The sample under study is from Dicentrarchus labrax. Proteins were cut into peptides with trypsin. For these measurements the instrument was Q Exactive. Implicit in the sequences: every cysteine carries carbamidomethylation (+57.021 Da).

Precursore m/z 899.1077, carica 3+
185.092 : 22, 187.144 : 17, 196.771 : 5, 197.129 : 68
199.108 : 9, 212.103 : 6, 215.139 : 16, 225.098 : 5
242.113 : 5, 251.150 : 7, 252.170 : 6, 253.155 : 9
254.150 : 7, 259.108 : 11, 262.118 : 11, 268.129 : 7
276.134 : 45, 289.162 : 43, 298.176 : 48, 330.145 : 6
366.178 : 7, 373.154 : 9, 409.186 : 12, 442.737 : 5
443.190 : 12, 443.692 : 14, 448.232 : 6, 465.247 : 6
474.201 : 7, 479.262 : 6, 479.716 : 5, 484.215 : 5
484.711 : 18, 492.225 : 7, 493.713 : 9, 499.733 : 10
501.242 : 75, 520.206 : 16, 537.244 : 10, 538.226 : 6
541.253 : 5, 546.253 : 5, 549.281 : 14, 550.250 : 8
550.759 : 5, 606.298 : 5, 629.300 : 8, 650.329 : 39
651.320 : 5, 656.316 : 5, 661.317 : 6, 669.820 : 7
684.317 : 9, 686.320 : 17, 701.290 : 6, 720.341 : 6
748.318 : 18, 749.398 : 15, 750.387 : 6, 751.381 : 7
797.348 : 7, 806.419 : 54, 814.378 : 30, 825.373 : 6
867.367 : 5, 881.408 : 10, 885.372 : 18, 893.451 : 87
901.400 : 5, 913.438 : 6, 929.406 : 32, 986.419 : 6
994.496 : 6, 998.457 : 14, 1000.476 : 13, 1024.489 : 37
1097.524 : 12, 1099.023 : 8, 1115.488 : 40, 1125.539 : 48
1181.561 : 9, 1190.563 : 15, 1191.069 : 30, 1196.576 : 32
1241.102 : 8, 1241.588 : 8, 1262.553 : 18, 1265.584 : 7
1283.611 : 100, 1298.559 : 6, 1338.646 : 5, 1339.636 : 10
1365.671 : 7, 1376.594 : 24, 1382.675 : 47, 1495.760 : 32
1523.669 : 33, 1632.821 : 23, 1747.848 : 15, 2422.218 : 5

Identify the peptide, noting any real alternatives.
LTTPSYGDLN(+0.98)HLVSATMSGVTTCLR
Est. probability: 95%

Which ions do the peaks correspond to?
| m/z | ion |
|---|---|
| 448.232 | y3 |
| 549.281 | y4 |
| 650.329 | y5 |
| 749.398 | y6 |
| 806.419 | y7 |
| 893.451 | y8 |
| 1024.489 | y9 |
| 1125.539 | y10 |
| 1196.576 | y11 |
| 1283.611 | y12 |
| 1382.675 | y13 |
| 1495.760 | y14 |
| 1632.821 | y15 |
| 1747.848 | y16 |
| 1190.563 | y22^2 |
| 215.139 | b2 |
| 1181.561 | y22-H2O^2 |
| 197.129 | b2-H2O |
| 298.176 | b3-H2O |
| 187.144 | a2 |
| 185.092 | int PS |
| 199.108 | int TP |
| 251.150 | int HL |
| 366.178 | int LN(+0.98)H |
| 465.247 | int N(+0.98)HLV |
| 479.262 | int LN(+0.98)HL |
| 520.206 | int PSYGD |
| 1191.069 | y22^2 M+1 |

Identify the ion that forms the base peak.
At m/z 1283.611: y12, corresponding to the last 12 residues (SATMSGVTTCLR), charge 1+.

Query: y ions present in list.
y3, y4, y5, y6, y7, y8, y9, y10, y11, y12, y13, y14, y15, y16 and y22.

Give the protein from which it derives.
Tubulin beta chain (tubb2b, A0A8P4FVI1), residues 217 to 241.